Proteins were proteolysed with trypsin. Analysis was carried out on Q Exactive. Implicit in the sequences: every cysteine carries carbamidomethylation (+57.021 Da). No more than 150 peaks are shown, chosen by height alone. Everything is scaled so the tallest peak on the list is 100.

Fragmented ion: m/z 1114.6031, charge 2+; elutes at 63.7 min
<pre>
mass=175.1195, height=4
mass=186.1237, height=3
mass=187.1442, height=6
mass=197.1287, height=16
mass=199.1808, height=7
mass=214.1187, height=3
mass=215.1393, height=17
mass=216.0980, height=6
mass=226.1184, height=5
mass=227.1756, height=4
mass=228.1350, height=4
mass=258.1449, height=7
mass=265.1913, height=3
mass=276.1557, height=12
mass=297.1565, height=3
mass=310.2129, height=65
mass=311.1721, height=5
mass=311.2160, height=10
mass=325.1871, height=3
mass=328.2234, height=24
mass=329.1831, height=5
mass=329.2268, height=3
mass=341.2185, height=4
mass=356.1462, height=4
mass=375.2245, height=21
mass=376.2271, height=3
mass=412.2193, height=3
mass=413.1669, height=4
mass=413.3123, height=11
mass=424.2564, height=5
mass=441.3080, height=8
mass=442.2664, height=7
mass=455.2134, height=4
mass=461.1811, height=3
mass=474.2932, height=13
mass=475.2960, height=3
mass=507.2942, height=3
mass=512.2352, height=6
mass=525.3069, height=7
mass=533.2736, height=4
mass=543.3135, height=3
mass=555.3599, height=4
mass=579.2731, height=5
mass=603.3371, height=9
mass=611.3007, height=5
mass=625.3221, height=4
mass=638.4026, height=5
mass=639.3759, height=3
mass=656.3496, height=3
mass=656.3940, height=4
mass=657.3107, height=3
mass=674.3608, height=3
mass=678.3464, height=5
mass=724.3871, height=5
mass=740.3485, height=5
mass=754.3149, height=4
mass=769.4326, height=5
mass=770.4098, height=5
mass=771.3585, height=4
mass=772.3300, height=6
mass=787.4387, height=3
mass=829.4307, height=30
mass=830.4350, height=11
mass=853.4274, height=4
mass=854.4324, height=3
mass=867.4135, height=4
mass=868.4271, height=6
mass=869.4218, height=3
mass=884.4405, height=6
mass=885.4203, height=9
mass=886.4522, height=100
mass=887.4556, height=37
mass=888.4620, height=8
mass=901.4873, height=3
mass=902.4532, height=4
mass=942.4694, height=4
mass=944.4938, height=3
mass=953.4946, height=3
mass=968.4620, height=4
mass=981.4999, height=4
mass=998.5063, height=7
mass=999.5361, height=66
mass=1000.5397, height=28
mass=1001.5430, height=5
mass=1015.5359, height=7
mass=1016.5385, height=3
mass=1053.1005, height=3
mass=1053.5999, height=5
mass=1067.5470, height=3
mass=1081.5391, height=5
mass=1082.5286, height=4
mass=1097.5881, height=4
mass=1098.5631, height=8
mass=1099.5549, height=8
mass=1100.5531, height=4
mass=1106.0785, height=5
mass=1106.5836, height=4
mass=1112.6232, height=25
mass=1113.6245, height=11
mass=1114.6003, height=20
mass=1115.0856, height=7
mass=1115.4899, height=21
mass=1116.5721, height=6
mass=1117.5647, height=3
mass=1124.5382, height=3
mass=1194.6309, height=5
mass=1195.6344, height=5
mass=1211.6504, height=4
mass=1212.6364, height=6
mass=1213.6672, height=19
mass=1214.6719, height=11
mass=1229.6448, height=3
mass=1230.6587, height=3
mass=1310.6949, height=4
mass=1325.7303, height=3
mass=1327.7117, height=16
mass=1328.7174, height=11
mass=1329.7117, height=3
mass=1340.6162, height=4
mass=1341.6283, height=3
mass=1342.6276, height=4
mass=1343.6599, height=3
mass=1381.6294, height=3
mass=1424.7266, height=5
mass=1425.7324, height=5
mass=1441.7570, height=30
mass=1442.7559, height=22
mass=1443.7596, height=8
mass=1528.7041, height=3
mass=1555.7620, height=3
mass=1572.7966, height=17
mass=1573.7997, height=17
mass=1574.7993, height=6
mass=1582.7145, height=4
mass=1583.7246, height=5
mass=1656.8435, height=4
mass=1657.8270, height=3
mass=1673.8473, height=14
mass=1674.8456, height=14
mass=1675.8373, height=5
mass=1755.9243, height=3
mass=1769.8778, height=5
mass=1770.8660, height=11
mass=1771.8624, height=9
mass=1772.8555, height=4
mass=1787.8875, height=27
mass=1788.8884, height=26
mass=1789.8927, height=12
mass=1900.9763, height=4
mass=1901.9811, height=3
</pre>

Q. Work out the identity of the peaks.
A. 276.1557 = y2 +EK, 375.2245 = y3 +V, 474.2932 = y4 +V, 603.3371 = y5 +E, 829.4307 = y7 +PE, 886.4522 = y8 +G, 999.5361 = y9 +L, 1112.6232 = y10 +I, 1213.6672 = y11 +T, 1327.7117 = y12 +N, 1441.7570 = y13 +N, 1572.7966 = y14 +M, 1673.8473 = y15 +T, 1787.8875 = y16 +N, 1900.9763 = y17 +I, 215.1393 = b2 +IT, 328.2234 = b3 +L, 441.3080 = b4 +I, 656.3940 = b6 +NT, 787.4387 = b7 +M, 901.4873 = b8 +N, 1116.5721 = b10 +NT, 258.1449 = y2-H2O, 1310.6949 = y12-NH3, 1424.7266 = y13-NH3, 1555.7620 = y14-NH3, 1769.8778 = y16-H2O, 1770.8660 = y16-NH3, 942.4694 = y17-NH3++, 197.1287 = b2-H2O, 310.2129 = b3-H2O, 639.3759 = b6-NH3, 769.4326 = b7-H2O, 770.4098 = b7-NH3, 998.5063 = b9-NH3, 1098.5631 = b10-H2O, 1099.5549 = b10-NH3, 1211.6504 = b11-H2O, 1212.6364 = b11-NH3, 187.1442 = a2, 413.3123 = a4, 1106.0785 = prec-NH3++, 1114.6003 = prec++, 199.1808 = int. LI-CO, 216.0980 = int. NT, 227.1756 = int. LI, 228.1350 = int. IN, 311.1721 = int. INT-H2O, 329.1831 = int. INT, 341.2185 = int. LIN, 356.1462 = int. PEE, 413.1669 = int. GPEE, 442.2664 = int. TLIN, 455.2134 = int. PEEV, 461.1811 = int. NTMN, 311.2160 = b3-H2O iso1, 329.2268 = b3 iso1, 376.2271 = y3 iso1, 475.2960 = y4 iso1, 830.4350 = y7 iso1, 887.4556 = y8 iso1, 888.4620 = y8 iso2, 1000.5397 = y9 iso1, 1001.5430 = y9 iso2, 1100.5531 = b10-NH3 iso1, 1106.5836 = prec-NH3++ iso1, 1113.6245 = y10 iso1, 1115.0856 = prec++ iso1, 1117.5647 = b10 iso1, 1214.6719 = y11 iso1, 1328.7174 = y12 iso1, 1329.7117 = y12 iso2, 1425.7324 = y13-NH3 iso1, 1442.7559 = y13 iso1, 1443.7596 = y13 iso2, 1573.7997 = y14 iso1, 1574.7993 = y14 iso2, 1674.8456 = y15 iso1, 1675.8373 = y15 iso2, 1771.8624 = y16-NH3 iso1, 1772.8555 = y16-NH3 iso2, 1788.8884 = y16 iso1, 1789.8927 = y16 iso2, 1901.9811 = y17 iso1

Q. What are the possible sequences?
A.
#1 ITLINTMNNTILGPEEVVEK | 0.90